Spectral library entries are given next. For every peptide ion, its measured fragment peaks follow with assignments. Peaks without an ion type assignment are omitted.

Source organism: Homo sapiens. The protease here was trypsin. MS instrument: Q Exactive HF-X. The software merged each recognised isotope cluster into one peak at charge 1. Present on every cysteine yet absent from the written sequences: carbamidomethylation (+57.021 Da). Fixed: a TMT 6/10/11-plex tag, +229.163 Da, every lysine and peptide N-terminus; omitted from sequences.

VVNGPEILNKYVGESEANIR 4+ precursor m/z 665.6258
moz=102.055; y=8; ion=immonium E
moz=136.076; y=24; ion=immonium Y
moz=158.093; y=9; ion=y1-17
moz=175.120; y=39; ion=y1
moz=230.171; y=100; ion=tag ion
moz=301.245; y=12; ion=a1
moz=329.239; y=22; ion=b1
moz=428.308; y=19; ion=b2
moz=473.283; y=14; ion=y4
moz=542.352; y=18; ion=b3
moz=585.394; y=15; ion=internal-LNK
moz=599.373; y=51; ion=b4
moz=635.375; y=6; ion=internal-NKY
moz=689.359; y=15; ion=y6
moz=797.471; y=12; ion=a6
moz=807.456; y=11; ion=b6-18
moz=808.442; y=8; ion=b6-17
moz=825.469; y=69; ion=b6
moz=875.424; y=45; ion=y8
moz=974.492; y=13; ion=y9
moz=1137.558; y=10; ion=y10
Assignment confidence: confident, 99%

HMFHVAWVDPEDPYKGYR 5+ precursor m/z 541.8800
moz=110.071; y=24; ion=immonium H
moz=136.076; y=5; ion=immonium Y
moz=159.092; y=13; ion=immonium W
moz=175.119; y=8; ion=y1
moz=230.171; y=15; ion=tag ion
moz=342.130; y=8; ion=internal-DPE
moz=367.230; y=6; ion=b1
moz=498.270; y=9; ion=b2
moz=645.340; y=21; ion=b3
moz=752.464; y=5; ion=y4
moz=754.404; y=36; ion=a4
moz=782.398; y=64; ion=b4
moz=853.472; y=11; ion=a5
moz=881.467; y=30; ion=b5
moz=915.527; y=10; ion=y5
moz=952.504; y=44; ion=b6
moz=1012.580; y=100; ion=y6
moz=1110.590; y=10; ion=y7-17
moz=1127.607; y=13; ion=y7
moz=1138.584; y=7; ion=b7
moz=1238.643; y=6; ion=y8-18
moz=1256.650; y=6; ion=y8
moz=1353.700; y=21; ion=y9
Assignment confidence: confident, 99%

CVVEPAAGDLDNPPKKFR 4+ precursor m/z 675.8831
moz=102.055; y=15; ion=immonium E
moz=120.081; y=2; ion=immonium F
moz=141.103; y=14; ion=internal-PA-28
moz=169.098; y=15; ion=internal-PA
moz=175.119; y=11; ion=y1
moz=201.124; y=3; ion=internal-VE-28
moz=229.119; y=4; ion=internal-VE
moz=230.171; y=31; ion=tag ion
moz=240.135; y=7; ion=internal-PAA
moz=244.093; y=4; ion=internal-AGD
moz=362.206; y=6; ion=a1
moz=390.202; y=30; ion=b1
moz=412.183; y=5; ion=internal-PAAGD
moz=461.275; y=11; ion=a2
moz=489.270; y=68; ion=b2
moz=560.344; y=14; ion=a3
moz=588.339; y=62; ion=b3
moz=689.387; y=11; ion=a4
moz=699.370; y=3; ion=b4-18
moz=717.382; y=100; ion=b4
moz=885.472; y=10; ion=b6
moz=1116.733; y=4; ion=y5-17
moz=1128.559; y=3; ion=b9
moz=1133.757; y=13; ion=y5
moz=1213.786; y=16; ion=y6-17
moz=1230.812; y=75; ion=y6
moz=1327.830; y=16; ion=y7-17
moz=1344.855; y=98; ion=y7
moz=1442.862; y=4; ion=y8-17
moz=1459.881; y=13; ion=y8
moz=1572.967; y=40; ion=y9
moz=1687.995; y=8; ion=y10
moz=1727.993; y=5; ion=y11-17
moz=1745.015; y=36; ion=y11
moz=1799.034; y=6; ion=y12-17
moz=1816.052; y=42; ion=y12
moz=1870.072; y=4; ion=y13-17
moz=1887.090; y=22; ion=y13
moz=1984.144; y=29; ion=y14
Assignment confidence: confident, 99%

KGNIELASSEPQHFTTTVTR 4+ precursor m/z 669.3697
moz=101.071; y=23; ion=immonium Q
moz=102.055; y=12; ion=immonium E
moz=110.072; y=100; ion=immonium H
moz=120.081; y=8; ion=immonium F
moz=157.134; y=10; ion=internal-LA-28
moz=158.093; y=7; ion=y1-17
moz=175.119; y=37; ion=y1
moz=185.129; y=11; ion=internal-LA
moz=198.124; y=6; ion=internal-PQ-28
moz=226.119; y=19; ion=internal-PQ
moz=230.171; y=32; ion=tag ion
moz=257.140; y=10; ion=internal-HF-28
moz=259.141; y=8; ion=y2-17
moz=285.136; y=14; ion=internal-HF
moz=476.284; y=5; ion=y4
moz=577.332; y=14; ion=y5
moz=678.380; y=48; ion=y6
moz=758.495; y=17; ion=b3
moz=825.449; y=67; ion=y7
moz=843.584; y=19; ion=a4
moz=871.579; y=10; ion=b4
moz=944.497; y=6; ion=y8-18
moz=962.508; y=52; ion=y8
moz=972.627; y=14; ion=a5
moz=1000.622; y=92; ion=b5
moz=1073.544; y=7; ion=y9-17
moz=1085.711; y=9; ion=a6
moz=1090.569; y=6; ion=y9
moz=1113.706; y=72; ion=b6
moz=1184.744; y=74; ion=b7
moz=1187.619; y=17; ion=y10
moz=1253.765; y=27; ion=b8-18
moz=1271.776; y=49; ion=b8
moz=1330.813; y=8; ion=a9
moz=1340.798; y=53; ion=b9-18
moz=1358.810; y=25; ion=b9
moz=1459.856; y=18; ion=a10
moz=1469.841; y=39; ion=b10-18
moz=1487.851; y=72; ion=b10
moz=1584.906; y=8; ion=b11
moz=1712.963; y=12; ion=b12
Assignment confidence: confident, 98%

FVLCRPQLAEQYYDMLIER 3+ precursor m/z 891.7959
moz=101.071; y=11; ion=immonium Q
moz=102.055; y=8; ion=immonium E
moz=104.053; y=6; ion=immonium M
moz=112.087; y=7; ion=immonium R-17
moz=120.081; y=20; ion=immonium F
moz=133.043; y=5; ion=immonium C(cam)
moz=136.076; y=27; ion=immonium Y
moz=158.093; y=5; ion=y1-17
moz=175.120; y=46; ion=y1
moz=201.088; y=5; ion=internal-AE
moz=226.119; y=12; ion=internal-PQ
moz=230.171; y=100; ion=tag ion
moz=243.135; y=4; ion=internal-IE
moz=287.136; y=6; ion=y2-17
moz=304.163; y=5; ion=y2
moz=349.245; y=6; ion=a1
moz=377.240; y=13; ion=b1
moz=476.309; y=12; ion=b2
moz=589.393; y=11; ion=b3
moz=661.373; y=33; ion=y5
moz=776.401; y=4; ion=y6
moz=888.499; y=11; ion=b5-17
moz=1102.527; y=5; ion=y8
moz=1113.614; y=4; ion=b7-17
moz=1230.587; y=4; ion=y9
moz=1314.759; y=4; ion=b9
moz=1430.667; y=5; ion=y11
moz=1443.803; y=11; ion=b10
moz=1571.861; y=18; ion=b11
moz=1734.929; y=8; ion=b12
moz=1768.866; y=6; ion=y14
moz=2013.018; y=45; ion=b14
moz=2144.058; y=7; ion=b15
moz=2673.386; y=53; ion=precursor
Assignment confidence: confident, 99%